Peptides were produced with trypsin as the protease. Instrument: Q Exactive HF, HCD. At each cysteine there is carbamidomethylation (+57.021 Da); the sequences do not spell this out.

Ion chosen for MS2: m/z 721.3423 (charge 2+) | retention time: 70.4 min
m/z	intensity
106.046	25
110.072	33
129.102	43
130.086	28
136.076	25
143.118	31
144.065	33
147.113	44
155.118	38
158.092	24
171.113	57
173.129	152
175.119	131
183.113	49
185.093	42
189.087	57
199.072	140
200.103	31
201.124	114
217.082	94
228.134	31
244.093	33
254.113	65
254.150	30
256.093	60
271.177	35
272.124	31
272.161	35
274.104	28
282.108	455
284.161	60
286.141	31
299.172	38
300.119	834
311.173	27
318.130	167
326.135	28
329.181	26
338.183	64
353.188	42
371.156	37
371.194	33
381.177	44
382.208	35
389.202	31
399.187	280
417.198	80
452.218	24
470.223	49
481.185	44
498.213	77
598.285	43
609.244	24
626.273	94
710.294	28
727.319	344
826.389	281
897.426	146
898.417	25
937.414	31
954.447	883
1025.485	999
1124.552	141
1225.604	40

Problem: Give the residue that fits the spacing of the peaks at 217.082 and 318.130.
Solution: The difference is 101.048, which corresponds to threonine (T), residue mass 101.048.

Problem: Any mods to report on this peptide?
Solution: No.

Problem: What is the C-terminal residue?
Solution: That is arginine (R).

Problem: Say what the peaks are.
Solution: y_1 +R = 175.119; y_2 +Y = 338.183; y_3 +C = 498.213; y_4 +Q = 626.273; y_5 +T = 727.319; y_6 +V = 826.389; y_7 +A = 897.426; y_8 +G = 954.447; y_9 +A = 1025.485; y_10 +V = 1124.552; y_11 +T = 1225.604; b_2 +DT = 217.082; b_3 +T = 318.130; b_4 +V = 417.198; y_1-NH3 = 158.092; y_3-NH3 = 481.185; y_4-NH3 = 609.244; y_5-NH3 = 710.294; y_8-NH3 = 937.414; b_2-H2O = 199.072; b_3-H2O = 300.119; b_4-H2O = 399.187; b_5-H2O = 470.223; b_7-H2O = 598.285; a_2 = 189.087; a_4 = 389.202; internal-VA-CO = 143.118; internal-VA = 171.113; internal-TV-CO = 173.129; internal-TV-H2O = 183.113; internal-AGA = 200.103; internal-TV = 201.124; internal-VAG = 228.134; internal-TVA-H2O = 254.150; internal-TVA = 272.161; internal-VAGA = 299.172; internal-VTQ-H2O = 311.173; internal-VTQ = 329.181; imm. Y = 136.076

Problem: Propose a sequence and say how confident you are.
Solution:
1. DTTVAGAVTQCYR, probability 0.99

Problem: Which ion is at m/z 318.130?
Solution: m/z: 318.130 | Ion: b_3 | Description: the first 3 residues (DTT), charge 1+

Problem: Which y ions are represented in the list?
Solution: y1, y2, y3, y4, y5, y6, y7, y8, y9, y10 and y11.